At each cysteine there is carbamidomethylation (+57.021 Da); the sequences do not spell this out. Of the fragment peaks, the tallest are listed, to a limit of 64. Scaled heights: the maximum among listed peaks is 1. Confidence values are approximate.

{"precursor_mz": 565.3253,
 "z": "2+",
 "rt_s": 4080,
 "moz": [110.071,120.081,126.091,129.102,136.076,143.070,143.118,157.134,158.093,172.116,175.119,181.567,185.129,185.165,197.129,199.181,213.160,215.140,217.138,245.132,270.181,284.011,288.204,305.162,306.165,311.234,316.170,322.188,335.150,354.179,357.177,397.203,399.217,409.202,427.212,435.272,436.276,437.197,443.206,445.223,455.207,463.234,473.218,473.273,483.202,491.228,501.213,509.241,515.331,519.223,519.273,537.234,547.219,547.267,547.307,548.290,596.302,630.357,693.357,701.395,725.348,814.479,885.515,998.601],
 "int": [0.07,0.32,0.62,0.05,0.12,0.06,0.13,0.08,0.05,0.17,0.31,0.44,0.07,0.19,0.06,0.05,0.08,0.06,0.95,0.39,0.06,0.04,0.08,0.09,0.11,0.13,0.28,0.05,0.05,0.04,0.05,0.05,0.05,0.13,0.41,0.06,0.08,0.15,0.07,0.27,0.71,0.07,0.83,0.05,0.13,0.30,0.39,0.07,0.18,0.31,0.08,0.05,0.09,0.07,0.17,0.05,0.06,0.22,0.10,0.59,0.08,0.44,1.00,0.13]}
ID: MLALADNILR, probability 99%
Chemical formula: C49H88N14O14S
Precursor mass error: +3.1 ppm
Share of listed intensity explained: 36%
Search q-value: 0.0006
Neutral mass: 1128.636 Da
Order not fixed by the main ion series: N7-I8
Fragment assignments:
  158.093 y1-17
  175.119 y1
  217.138 a2
  245.132 b2
  288.204 y2
  316.170 b3
  515.331 y4
  630.357 y5
  701.395 y6
  814.479 y7
  885.515 y8
  998.601 y9

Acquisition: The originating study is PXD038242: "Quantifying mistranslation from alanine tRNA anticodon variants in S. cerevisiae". Species of origin: Saccharomyces cerevisiae. Sample details: material: cells; medium: medium lacking leucine and uracil. Digested with trypsin. How were the spectra acquired? On Orbitrap Eclipse, using HCD.